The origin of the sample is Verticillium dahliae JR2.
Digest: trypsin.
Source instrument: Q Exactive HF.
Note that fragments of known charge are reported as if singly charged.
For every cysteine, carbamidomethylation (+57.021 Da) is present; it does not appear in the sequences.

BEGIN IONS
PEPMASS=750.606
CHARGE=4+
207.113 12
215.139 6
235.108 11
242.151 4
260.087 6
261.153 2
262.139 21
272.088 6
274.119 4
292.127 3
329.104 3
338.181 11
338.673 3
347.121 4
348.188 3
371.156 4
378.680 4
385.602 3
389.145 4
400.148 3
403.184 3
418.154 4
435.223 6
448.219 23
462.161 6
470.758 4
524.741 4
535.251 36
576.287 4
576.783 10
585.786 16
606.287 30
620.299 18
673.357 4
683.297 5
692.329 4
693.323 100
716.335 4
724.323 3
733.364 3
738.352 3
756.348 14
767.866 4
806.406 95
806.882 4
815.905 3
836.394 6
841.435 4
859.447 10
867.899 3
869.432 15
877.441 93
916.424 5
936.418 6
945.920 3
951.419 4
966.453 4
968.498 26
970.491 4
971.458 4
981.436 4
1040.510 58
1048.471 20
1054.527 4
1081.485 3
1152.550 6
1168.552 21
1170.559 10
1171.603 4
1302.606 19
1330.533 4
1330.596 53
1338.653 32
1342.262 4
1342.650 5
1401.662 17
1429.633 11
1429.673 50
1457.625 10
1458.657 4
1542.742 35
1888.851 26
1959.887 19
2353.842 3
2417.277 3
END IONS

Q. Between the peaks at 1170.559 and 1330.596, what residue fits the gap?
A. The match is cysteine (C) with carbamidomethylation: gap 160.037, residue mass 160.031.

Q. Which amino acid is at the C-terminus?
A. K, that is, lysine.

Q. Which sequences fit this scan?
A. SLHGHSHIVSDCVISSDGAYALSASWDK - 99%

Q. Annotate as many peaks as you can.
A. {"693.323": "y6", "806.406": "y7", "877.441": "y8", "1040.510": "y9", "1330.596": "b12", "1429.673": "b13", "535.251": "y4", "1542.742": "b14", "606.287": "y5", "968.498": "b9", "1888.851": "b18", "448.219": "y3", "262.139": "y2", "1168.552": "y11", "1302.606": "a12", "1959.887": "b19", "1401.662": "a13", "585.786": "b11 2+", "869.432": "b8", "756.348": "b7", "207.113": "internal AY-CO", "235.108": "internal AY", "338.181": "b3", "576.783": "b11-H2O 2+", "1170.559": "b11", "435.223": "b8 2+", "1152.550": "b11-H2O", "462.161": "internal VSDC", "260.087": "internal SDG", "916.424": "b17 2+", "347.121": "internal SSDG", "274.119": "internal SW", "971.458": "y27 3+", "378.680": "b7 2+", "389.145": "internal SWD", "738.352": "b7-H2O", "292.127": "internal GAY", "403.184": "internal ISSD"}

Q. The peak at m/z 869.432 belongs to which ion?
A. m/z 869.432: b8, the first 8 residues (SLHGHSHI), charge 1+.

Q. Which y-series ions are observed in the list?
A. y2, y3, y4, y5, y6, y7, y8, y9, y11 and y27.